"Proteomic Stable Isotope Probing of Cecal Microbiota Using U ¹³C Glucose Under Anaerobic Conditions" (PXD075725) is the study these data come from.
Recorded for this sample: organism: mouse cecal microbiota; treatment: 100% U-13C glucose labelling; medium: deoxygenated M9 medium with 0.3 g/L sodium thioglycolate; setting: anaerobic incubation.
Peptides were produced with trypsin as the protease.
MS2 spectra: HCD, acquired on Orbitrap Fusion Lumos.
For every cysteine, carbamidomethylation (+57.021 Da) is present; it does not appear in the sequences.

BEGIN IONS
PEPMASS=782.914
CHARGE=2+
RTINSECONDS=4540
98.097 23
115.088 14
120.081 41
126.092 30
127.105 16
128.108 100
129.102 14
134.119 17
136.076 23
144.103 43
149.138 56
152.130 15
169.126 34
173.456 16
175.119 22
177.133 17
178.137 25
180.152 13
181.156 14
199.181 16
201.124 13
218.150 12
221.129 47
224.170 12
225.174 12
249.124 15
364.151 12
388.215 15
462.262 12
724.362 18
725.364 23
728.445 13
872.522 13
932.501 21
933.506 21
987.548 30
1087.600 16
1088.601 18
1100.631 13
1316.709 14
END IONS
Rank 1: TFDTLDD[+14.0157]SVLGIVR, probability 0.40
Observed mass: 1563.813 Da
Labelled peaks: 120.08 immonium F; 175.12 y1; 221.13 a2; 249.12 b2; 364.15 b3; 872.52 y8; 987.55 y9; 1100.63 y10; 1316.71 y12